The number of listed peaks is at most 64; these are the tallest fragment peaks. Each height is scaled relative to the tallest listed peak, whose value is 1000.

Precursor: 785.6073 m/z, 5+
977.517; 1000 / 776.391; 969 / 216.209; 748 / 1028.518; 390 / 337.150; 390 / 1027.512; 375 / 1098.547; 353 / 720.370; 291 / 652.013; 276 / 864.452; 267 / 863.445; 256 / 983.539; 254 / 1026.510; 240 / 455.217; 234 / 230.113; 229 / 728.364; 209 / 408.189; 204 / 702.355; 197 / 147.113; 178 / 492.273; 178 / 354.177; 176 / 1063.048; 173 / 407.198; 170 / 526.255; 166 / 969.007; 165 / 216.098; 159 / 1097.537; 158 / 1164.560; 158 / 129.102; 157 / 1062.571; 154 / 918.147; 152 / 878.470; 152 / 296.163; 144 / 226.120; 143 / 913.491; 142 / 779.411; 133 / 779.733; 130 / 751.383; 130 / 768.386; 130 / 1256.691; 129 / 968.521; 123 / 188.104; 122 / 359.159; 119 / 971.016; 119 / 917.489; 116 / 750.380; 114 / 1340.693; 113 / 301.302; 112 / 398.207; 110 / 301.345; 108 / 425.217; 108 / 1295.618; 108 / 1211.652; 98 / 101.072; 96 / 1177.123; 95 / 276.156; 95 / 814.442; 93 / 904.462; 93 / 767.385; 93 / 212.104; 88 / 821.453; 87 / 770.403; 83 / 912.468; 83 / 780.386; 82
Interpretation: QPQAPPTPQQTPATQTQGLPTQAQATPQHQQQHLLK
Match probability: 0.90
Formula: C169H271N53O55 | Calculated monoisotopic mass: 3923.0038 Da | Intensity explained: 38% | Protein's organism: Mus musculus | Measured neutral mass: 3923.000 Da | Residues the ladder does not order: Q1-P2, P5-T7, P8-T11, P12-Q15, T16-Q17, G18-L19, P20-T21, A23-T26, P27-L35
Ions assigned:
- a1, 101.072
- y1-H2O, 129.102
- y1, 147.113
- b2, 226.120
- PPT internal, 296.163
- b3-NH3, 337.150
- b3, 354.177
- QTPA internal, 398.207
- b4-H2O, 407.198
- b4-NH3, 408.189
- b4, 425.217
- y17³⁺, 652.013
- b7-H2O, 702.355
- b7, 720.370
- y13-NH3²⁺, 770.403
- y14²⁺, 814.442
- y15²⁺, 878.470
- y25³⁺, 917.489
- y17-H2O²⁺, 968.521
- y17-NH3²⁺, 969.007
- y17²⁺, 977.517
- y19²⁺, 1062.571
- y21²⁺, 1177.123
- y10, 1256.691
- y11-NH3, 1340.693

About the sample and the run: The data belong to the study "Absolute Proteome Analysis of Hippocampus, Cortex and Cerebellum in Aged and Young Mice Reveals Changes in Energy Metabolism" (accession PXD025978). Source organism: Mus musculus. The sample: strain: C57BL/10J; extract: SDS lysate, MED FASP LysC and trypsin digest. Protein digestion was performed with trypsin. Fragmentation by HCD; spectra measured on Q Exactive HF.